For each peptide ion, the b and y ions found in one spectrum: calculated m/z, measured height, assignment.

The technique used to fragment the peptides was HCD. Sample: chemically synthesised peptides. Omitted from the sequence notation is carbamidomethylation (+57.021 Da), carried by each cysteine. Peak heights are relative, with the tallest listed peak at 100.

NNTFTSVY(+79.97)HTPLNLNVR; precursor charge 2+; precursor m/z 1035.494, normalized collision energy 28
175.119 20 <y1>, 229.093 15 <b2>, 330.141 14 <b3>, 388.230 6 <y3>, 501.314 6 <y4>, 578.257 4 <b5>, 615.357 15 <y5>, 653.819 4 <y10(2+)>
746.869 7 <y12(2+)>, 797.393 25 <y13(2+)>, 825.494 100 <y7>, 870.927 5 <y14(2+)>, 921.451 16 <y15(2+)>, 926.542 35 <y8>, 978.472 7 <y16(2+)>, 1063.601 32 <y9>
1144.446 11 <b9>, 1245.494 19 <b10>, 1306.630 39 <y10>, 1405.699 6 <y11>, 1492.731 24 <y12>, 1593.778 17 <y13>

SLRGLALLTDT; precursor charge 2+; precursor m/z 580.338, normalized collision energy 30
120.066 22 <y1>, 201.123 5 <b2>, 235.092 36 <y2>, 336.140 18 <y3>, 356.229 6 <b7(2+)>, 357.224 3 <b3>, 412.771 6 <b8(2+)>, 449.224 5 <y4>
463.295 11 <b9(2+)>, 520.809 3 <b10(2+)>, 527.330 9 <b5>, 598.367 28 <b6>, 711.451 100 <b7>, 824.535 95 <b8>, 925.583 37 <b9>, 1040.610 15 <b10>

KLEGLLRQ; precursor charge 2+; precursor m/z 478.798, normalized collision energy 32
147.076 15 <y1>, 242.186 6 <b2>, 303.178 4 <y2>, 416.262 6 <y3>, 529.346 5 <y4>, 586.367 37 <y5>, 715.410 100 <y6>, 828.494 89 <y7>

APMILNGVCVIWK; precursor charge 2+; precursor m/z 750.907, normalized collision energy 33
147.113 64 <y1>, 169.097 58 <b2>, 300.138 67 <b3>, 333.192 100 <y2>, 413.222 53 <b4>, 446.276 33 <y3>, 526.306 14 <b5>, 545.345 11 <y4>
697.370 6 <b7>, 705.375 31 <y5>, 715.388 25 <y12(2+)>, 796.439 8 <b8>, 804.444 8 <y6>, 861.465 33 <y7>, 956.469 14 <b9>, 975.508 53 <y8>
1055.538 11 <b10>, 1088.592 61 <y9>, 1201.676 50 <y10>, 1332.717 14 <y11>

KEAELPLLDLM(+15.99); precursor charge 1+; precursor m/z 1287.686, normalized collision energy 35
166.053 19 <y1>, 258.145 12 <b2>, 279.137 20 <y2>, 329.182 8 <b3>, 394.164 12 <y3>, 458.225 16 <b4>, 507.248 17 <y4>, 571.309 89 <b5>
620.332 3 <y5>, 668.361 17 <b6>, 717.385 100 <y6>, 781.445 45 <b7>, 830.469 11 <y7>, 894.529 42 <b8>, 1009.556 37 <b9>, 1122.641 17 <b10>

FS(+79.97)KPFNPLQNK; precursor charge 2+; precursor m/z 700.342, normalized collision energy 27
147.113 2 <y1>, 261.156 10 <y2>, 389.214 4 <y3>, 479.261 7 <y8(2+)>, 502.298 1 <y4>, 543.309 5 <y9(2+)>, 599.351 18 <y5>, 713.394 6 <y6>
860.462 5 <y7>, 957.515 100 <y8>, 1085.610 1 <y9>

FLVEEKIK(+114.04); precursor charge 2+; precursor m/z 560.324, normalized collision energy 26
261.160 66 <b2>, 360.228 9 <b3>, 374.240 5 <y2>, 430.250 13 <b7(2+)>, 486.790 3 <y7(2+)>, 489.271 3 <b4>, 502.335 8 <y3>, 618.313 1 <b5>
631.377 21 <y4>, 760.420 52 <y5>, 859.492 100 <b7>, 972.572 6 <y7>

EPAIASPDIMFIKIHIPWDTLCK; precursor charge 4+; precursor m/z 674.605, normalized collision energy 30
147.113 9 <y1>, 227.103 4 <b2>, 298.140 3 <b3>, 307.143 14 <y2>, 411.224 4 <b4>, 420.228 2 <y3>, 460.221 90 <y7(2+)>, 482.261 2 <b5>
516.763 4 <y8(2+)>, 521.275 11 <y4>, 555.301 2 <b15(3+)>, 569.293 4 <b6>, 585.292 5 <y9(2+)>, 601.321 3 <y14(3+)>, 625.346 1 <b17(3+)>, 636.302 13 <y5>
639.016 3 <y15(3+)>, 641.834 2 <y10(2+)>, 677.358 3 <y16(3+)>, 705.882 11 <y11(2+)>, 709.709 79 <y17(3+)>, 738.720 31 <y18(3+)>, 762.399 23 <y19(3+)>, 781.373 4 <b8>
800.094 3 <y20(3+)>, 822.381 12 <y6>, 832.447 5 <b15(2+)>, 835.958 20 <y13(2+)>, 894.457 6 <b9>, 901.478 31 <y14(2+)>, 919.434 100 <y7>, 937.516 2 <b17(2+)>
958.020 9 <y15(2+)>, 1015.534 10 <y16(2+)>, 1032.518 9 <y8>, 1064.060 20 <y17(2+)>, 1107.576 7 <y18(2+)>, 1143.095 7 <y19(2+)>, 1169.577 7 <y9>, 1283.682 4 <y22(2+)>
1410.756 2 <y11>

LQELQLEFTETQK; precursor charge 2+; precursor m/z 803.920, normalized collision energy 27
147.113 5 <y1>, 242.150 100 <b2>, 275.171 6 <y2>, 371.193 89 <b3>, 376.219 19 <y3>, 484.277 26 <b4>, 505.262 13 <y4>, 562.285 2 <y9(2+)>
606.309 24 <y5>, 612.335 14 <b5>, 683.348 1 <y11(2+)>, 725.419 9 <b6>, 747.378 4 <y12(2+)>, 753.378 40 <y6>, 854.462 5 <b7>, 882.420 61 <y7>
995.504 72 <y8>, 1001.530 3 <b8>, 1102.578 1 <b9>, 1123.563 56 <y9>, 1236.647 45 <y10>, 1365.690 76 <y11>

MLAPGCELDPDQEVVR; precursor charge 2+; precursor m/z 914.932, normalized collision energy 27
175.119 3 <y1>, 245.132 9 <b2>, 274.187 1 <y2>, 316.169 5 <b3>, 373.256 1 <y3>, 630.357 5 <y5>, 680.314 2 <y11(2+)>, 757.351 100 <y13(2+)>
792.870 30 <y14(2+)>, 842.437 38 <y7>, 957.464 13 <y8>, 987.427 1 <b9>, 1070.548 8 <y9>, 1199.590 6 <y10>, 1359.621 3 <y11>, 1416.642 4 <y12>
1513.695 14 <y13>, 1584.732 1 <y14>